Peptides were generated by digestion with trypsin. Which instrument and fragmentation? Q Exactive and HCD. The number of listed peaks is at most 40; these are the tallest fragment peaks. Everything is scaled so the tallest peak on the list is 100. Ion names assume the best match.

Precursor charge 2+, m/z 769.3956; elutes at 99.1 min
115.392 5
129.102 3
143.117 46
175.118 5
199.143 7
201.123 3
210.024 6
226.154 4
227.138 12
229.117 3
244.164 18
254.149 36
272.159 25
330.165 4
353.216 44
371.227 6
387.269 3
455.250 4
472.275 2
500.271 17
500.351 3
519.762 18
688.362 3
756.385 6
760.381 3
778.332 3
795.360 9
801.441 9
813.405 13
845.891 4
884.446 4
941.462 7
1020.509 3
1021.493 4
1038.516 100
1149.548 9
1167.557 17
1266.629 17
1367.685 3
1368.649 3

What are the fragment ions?
y1-H2O: 129.102
a1: 143.117
int. TV: 201.123
y2-H2O: 226.154
y2-NH3: 227.138
int. VE: 229.117
y2: 244.164
b2-H2O: 254.149
b2: 272.159
int. TVE: 330.165
b3-H2O: 353.216
b3: 371.227
a4: 472.275
b4: 500.271
y11++: 519.762
y7: 756.385
p-H2O++: 760.381
y8: 813.405
y9: 884.446
y10: 941.462
y11-H2O: 1020.509
y11-NH3: 1021.493
y11: 1038.516
y12-H2O: 1149.548
y12: 1167.557
y13: 1266.629
y14: 1367.685

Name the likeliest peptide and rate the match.
[+57.0215]-LTVEPGAGPANTEPK (0.85)

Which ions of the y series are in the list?
y2, y7, y8, y9, y10, y11, y12, y13 and y14.